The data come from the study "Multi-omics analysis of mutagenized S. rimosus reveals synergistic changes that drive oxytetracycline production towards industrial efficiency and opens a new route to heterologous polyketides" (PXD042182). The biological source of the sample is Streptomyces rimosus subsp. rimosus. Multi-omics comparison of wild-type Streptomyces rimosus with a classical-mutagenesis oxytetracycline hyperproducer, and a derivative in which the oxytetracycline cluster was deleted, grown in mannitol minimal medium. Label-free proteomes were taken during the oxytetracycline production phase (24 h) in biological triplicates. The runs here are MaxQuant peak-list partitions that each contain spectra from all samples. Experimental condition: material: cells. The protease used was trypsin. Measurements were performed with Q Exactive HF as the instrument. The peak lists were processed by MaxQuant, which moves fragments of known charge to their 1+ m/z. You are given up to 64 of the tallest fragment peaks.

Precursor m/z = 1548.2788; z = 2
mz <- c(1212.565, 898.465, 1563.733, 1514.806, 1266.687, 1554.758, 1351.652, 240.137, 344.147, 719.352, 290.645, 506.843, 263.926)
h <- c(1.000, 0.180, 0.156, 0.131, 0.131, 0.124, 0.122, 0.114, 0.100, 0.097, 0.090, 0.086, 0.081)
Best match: ALDLDLGAELLAALDEIFPGPGPSPEAFAW - tentative, 60%
Neutral mass: 3094.543 Da
Peak assignments:
1212.565  y(12)
898.465  b(9)
1266.687  b(13)
344.147  internal DLD